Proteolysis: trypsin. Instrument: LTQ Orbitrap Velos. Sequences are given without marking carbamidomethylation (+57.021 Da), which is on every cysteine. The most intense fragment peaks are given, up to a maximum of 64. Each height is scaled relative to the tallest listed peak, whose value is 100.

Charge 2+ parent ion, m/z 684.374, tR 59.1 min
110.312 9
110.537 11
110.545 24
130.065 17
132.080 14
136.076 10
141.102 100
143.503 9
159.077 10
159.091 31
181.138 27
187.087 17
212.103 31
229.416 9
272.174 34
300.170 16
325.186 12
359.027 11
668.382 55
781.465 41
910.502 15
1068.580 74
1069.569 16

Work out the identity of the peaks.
{"136.08": "Imm-Y", "159.08": "SA internal", "159.09": "Imm-W", "181.14": "y1", "212.10": "PN internal", "272.17": "a2", "300.17": "b2", "325.19": "IPN internal", "668.38": "y5", "781.47": "y6", "910.50": "y7", "1068.58": "y9"}

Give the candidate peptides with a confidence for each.
LWSAEIPNLYR(+6) (99%)

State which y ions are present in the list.
y1, y5, y6, y7 and y9.